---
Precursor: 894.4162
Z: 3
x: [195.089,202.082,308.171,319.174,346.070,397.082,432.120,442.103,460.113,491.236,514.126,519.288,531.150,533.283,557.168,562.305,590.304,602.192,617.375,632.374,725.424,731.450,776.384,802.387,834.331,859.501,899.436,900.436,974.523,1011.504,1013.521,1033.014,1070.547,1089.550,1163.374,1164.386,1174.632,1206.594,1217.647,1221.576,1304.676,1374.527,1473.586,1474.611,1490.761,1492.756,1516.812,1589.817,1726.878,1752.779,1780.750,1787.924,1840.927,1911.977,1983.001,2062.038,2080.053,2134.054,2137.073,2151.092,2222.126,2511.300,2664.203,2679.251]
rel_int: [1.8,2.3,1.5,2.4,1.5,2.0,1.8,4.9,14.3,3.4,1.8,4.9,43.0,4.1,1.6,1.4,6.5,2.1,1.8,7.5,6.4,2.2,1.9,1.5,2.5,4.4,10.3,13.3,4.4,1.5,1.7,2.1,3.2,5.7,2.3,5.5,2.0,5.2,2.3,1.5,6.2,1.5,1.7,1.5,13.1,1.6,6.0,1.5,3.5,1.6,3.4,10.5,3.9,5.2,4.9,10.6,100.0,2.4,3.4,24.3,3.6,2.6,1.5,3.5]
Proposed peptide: C(pyrocam)DSNAAPAANHVWSKDDQVLSISGR
Estimated confidence: fair, 70%
Marked peaks:
internal SN 202.082
y3 319.174
b3 346.070
a4 432.120
b4-18 442.103
b4 460.113
internal PAANH 491.236
b5-17 514.126
y5 519.288
b5 531.150
internal PAANHV 590.304
b6 602.192
y6 632.374
y7 731.450
y8 859.501
y9 974.523
y10 1089.550
y11 1217.647
y12 1304.676
y13 1490.761
y14 1589.817
y15 1726.878
y16 1840.927
y17 1911.977
y18 1983.001
y19-18 2062.038
y19 2080.053
y20-17 2134.054
y20 2151.092
y21 2222.126

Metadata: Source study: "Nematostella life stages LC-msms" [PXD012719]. The sample was sourced from Nematostella vectensis. enzyme=trypsin. Acquisition was done on Q Exactive. These are deconvoluted peaks, so an ion of higher charge, the precursor included, can appear at its 1+ m/z.